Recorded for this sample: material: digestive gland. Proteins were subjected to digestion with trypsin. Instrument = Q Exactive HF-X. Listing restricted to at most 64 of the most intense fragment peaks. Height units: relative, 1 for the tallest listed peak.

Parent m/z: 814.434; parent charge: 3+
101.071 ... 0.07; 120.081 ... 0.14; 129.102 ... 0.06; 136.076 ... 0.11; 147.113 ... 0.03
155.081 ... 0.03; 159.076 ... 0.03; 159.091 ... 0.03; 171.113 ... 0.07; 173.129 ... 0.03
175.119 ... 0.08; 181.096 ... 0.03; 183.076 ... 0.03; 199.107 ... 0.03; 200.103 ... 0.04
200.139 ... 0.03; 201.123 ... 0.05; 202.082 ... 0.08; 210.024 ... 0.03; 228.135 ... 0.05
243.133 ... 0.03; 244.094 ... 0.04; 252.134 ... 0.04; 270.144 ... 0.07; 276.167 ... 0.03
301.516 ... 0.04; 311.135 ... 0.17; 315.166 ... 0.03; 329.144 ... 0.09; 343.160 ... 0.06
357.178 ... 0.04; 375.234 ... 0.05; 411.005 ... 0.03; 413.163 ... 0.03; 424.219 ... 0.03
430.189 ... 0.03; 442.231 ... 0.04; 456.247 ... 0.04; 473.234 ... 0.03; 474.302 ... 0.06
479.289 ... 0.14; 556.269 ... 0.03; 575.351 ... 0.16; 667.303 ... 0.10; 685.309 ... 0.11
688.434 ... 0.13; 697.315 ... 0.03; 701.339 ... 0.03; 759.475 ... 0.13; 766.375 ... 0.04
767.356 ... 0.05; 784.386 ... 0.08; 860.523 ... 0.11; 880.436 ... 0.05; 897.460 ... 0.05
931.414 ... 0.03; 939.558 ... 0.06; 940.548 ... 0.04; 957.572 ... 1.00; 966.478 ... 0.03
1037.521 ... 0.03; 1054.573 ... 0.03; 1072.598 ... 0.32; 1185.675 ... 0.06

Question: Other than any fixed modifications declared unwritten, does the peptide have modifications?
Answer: No reportable modification.

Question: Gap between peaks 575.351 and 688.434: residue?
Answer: The spacing of 113.083 matches leucine or isoleucine (L/I), whose residue mass is 113.084.

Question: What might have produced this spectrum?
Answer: EAQLNEVLSASNLDPTALTVVTR
Est. probability: 99%

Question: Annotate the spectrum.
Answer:
* 175.119 = y1
* 276.167 = y2
* 375.234 = y3
* 474.302 = y4
* 575.351 = y5
* 688.434 = y6
* 759.475 = y7
* 860.523 = y8
* 957.572 = y9
* 479.289 = y9++
* 1072.598 = y10
* 1185.675 = y11
* 329.144 = b3
* 442.231 = b4
* 556.269 = b5
* 685.309 = b6
* 784.386 = b7
* 897.460 = b8
* 939.558 = y9-H2O
* 940.548 = y9-NH3
* 1054.573 = y10-H2O
* 183.076 = b2-H2O
* 311.135 = b3-H2O
* 424.219 = b4-H2O
* 667.303 = b6-H2O
* 766.375 = b7-H2O
* 767.356 = b7-NH3
* 880.436 = b8-NH3
* 966.478 = b9-H2O
* 1037.521 = b10-H2O
* 159.076 = internal SA
* 171.113 = internal PT-CO
* 173.129 = internal LS-CO
* 181.096 = internal PT-H2O
* 199.107 = internal PT
* 200.103 = internal AQ
* 200.139 = internal LN-CO
* 201.123 = internal LS
* 202.082 = internal SN
* 228.135 = internal LN
* 244.094 = internal NE
* 252.134 = internal PTA-H2O
* 270.144 = internal PTA
* 315.166 = internal SNL
* 343.160 = internal NEV
* 357.178 = internal LNE
* 456.247 = internal LNEV
* 101.071 = imm(Q)

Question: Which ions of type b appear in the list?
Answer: b3, b4, b5, b6, b7 and b8.